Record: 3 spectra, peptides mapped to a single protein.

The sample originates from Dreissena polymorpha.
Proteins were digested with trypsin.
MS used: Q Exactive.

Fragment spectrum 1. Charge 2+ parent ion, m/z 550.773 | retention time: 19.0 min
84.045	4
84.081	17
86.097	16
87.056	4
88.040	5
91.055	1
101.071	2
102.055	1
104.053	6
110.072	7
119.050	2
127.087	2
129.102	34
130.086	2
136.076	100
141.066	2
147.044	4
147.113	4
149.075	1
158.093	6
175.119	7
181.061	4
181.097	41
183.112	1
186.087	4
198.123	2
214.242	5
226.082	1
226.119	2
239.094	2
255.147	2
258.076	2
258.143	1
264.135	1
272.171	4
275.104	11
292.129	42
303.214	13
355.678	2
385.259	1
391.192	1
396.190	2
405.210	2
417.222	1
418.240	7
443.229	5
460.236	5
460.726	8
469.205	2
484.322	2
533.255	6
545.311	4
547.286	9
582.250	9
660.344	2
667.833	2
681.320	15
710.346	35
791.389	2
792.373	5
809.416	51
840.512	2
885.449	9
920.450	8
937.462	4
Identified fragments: 147.113 y1 +K; 303.214 y2 +R; 418.240 y3 +D; 547.286 y4 +E; 710.346 y5 +Y; 355.678 y5++; 809.416 y6 +V; 405.210 y6++; 937.462 y7 +Q; 292.129 b2 +YQ; 391.192 b3 +V; 129.102 y1-H2O; 130.086 y1-NH3; 920.450 y7-NH3; 460.236 y7-H2O++; 460.726 y7-NH3++; 275.104 b2-NH3; 469.205 b7-NH3++; 264.135 a2; 84.045 E-H2O immonium; 84.081 K-NH3 immonium; 88.040 D immonium; 101.071 Q immonium; 102.055 E immonium; 136.076 Y immonium
Proposed sequence: YQVYEDRK, 0.99

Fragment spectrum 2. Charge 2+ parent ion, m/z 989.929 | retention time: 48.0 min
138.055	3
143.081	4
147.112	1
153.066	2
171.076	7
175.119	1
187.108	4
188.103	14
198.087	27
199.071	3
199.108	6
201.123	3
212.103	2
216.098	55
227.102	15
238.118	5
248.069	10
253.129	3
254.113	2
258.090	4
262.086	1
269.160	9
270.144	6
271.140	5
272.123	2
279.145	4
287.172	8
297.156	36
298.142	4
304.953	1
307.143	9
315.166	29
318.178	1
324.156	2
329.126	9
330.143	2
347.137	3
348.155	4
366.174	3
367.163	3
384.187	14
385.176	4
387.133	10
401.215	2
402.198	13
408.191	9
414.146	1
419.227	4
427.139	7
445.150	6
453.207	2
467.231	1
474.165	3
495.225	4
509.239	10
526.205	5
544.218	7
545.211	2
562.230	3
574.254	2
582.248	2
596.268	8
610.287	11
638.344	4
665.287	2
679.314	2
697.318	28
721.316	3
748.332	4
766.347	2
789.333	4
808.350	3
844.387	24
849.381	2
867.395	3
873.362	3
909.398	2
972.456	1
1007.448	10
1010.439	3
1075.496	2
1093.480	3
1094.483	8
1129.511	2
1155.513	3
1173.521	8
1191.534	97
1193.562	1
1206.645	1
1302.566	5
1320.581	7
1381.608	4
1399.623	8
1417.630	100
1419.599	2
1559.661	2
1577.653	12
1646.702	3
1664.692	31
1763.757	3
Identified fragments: 147.112 y1 +K; 307.143 y2 +C(cam); 408.191 y3 +T; 509.239 y4 +T; 610.287 y5 +T; 697.318 y6 +S; 844.387 y7 +F; 1007.448 y8 +Y; 1094.483 y9 +S; 1191.534 y10 +P; 596.268 y10++; 1320.581 y11 +E; 1417.630 y12 +P; 1577.653 y13 +C(cam); 789.333 y13++; 1664.692 y14 +S; 1763.757 y15 +V; 216.098 b2 +NT; 315.166 b3 +V; 402.198 b4 +S; 562.230 b5 +C(cam); 679.314 y6-H2O; 495.225 y8-H2O++; 1173.521 y10-H2O; 1302.566 y11-H2O; 1399.623 y12-H2O; 1559.661 y13-H2O; 198.087 b2-H2O; 199.071 b2-NH3; 297.156 b3-H2O; 298.142 b3-NH3; 384.187 b4-H2O; 385.176 b4-NH3; 544.218 b5-H2O; 188.103 a2; 287.172 a3; 187.108 int(VS); 199.108 int(PE-CO); 201.123 int(TV); 227.102 int(PE); 248.069 int(SC(cam)); 258.090 int(C(cam)P); 262.086 int(TC(cam)); 324.156 int(PEP); 329.126 int(VSC(cam)-H2O); 330.143 int(PSY-H2O); 347.137 int(VSC(cam)); 348.155 int(PSY); 387.133 int(C(cam)PE); 474.165 int(SC(cam)PE); 574.254 int(PEPSY); 721.316 int(PEPSYF)
Proposed sequence: NTVSC(cam)PEPSYFSTTTC(cam)K, 0.99

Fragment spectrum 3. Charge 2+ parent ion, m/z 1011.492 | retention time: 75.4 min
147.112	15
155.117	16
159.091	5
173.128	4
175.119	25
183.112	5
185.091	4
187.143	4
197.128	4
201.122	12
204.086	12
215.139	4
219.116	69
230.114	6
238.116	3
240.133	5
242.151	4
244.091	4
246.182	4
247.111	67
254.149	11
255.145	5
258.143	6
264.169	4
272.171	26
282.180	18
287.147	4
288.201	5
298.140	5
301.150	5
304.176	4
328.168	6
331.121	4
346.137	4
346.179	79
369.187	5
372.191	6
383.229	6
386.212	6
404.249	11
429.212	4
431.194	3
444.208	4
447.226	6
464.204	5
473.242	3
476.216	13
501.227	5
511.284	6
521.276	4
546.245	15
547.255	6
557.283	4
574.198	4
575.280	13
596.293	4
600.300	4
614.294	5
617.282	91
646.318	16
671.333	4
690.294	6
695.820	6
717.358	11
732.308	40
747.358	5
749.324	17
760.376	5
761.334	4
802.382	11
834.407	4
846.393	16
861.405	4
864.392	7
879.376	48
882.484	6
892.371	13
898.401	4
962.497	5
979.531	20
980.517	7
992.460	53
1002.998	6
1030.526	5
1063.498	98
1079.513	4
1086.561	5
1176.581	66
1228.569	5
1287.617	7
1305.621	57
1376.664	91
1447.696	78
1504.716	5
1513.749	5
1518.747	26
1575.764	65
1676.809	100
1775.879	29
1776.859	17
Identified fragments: 175.119 y1 +R; 272.171 y2 +P; 386.212 y3 +N; 546.245 y4 +C(cam); 617.282 y5 +A; 732.308 y6 +D; 879.376 y7 +F; 992.460 y8 +L; 1063.498 y9 +A; 1176.581 y10 +I; 1305.621 y11 +E; 1376.664 y12 +A; 1447.696 y13 +A; 1518.747 y14 +A; 1575.764 y15 +G; 1676.809 y16 +T; 1775.879 y17 +V; 247.111 b2 +M(ox)V; 346.179 b3 +V; 447.226 b4 +T; 575.280 b6 +GA; 646.318 b7 +A; 717.358 b8 +A; 846.393 b9 +E; 1030.526 b11 +IA; 255.145 y2-NH3; 369.187 y3-NH3; 1287.617 y11-H2O; 183.112 b2-CH4SO; 282.180 b3-CH4SO; 328.168 b3-H2O; 383.229 b4-CH4SO; 429.212 b4-H2O; 511.284 b6-CH4SO; 219.116 a2; 173.128 int(VT-CO); 201.122 int(VT); 230.114 int(TGA); 240.133 int(VTG-H2O); 258.143 int(VTG); 301.150 int(TGAA)
Proposed sequence: M(ox)VVTGAAAEIALFDAC(cam)NPR, 0.99

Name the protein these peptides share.
Platelet-derived growth factor (PDGF) family profile domain-containing protein (DPMN_116218, A0A9D4QTC7).

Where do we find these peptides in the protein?
MVVTGAAAEIALFDACNPR (66-84), YQVYEDRK (176-183), NTVSCPEPSYFSTTTCK (218-234).

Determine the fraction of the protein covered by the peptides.
covered=44; length=363 residues; coverage=12%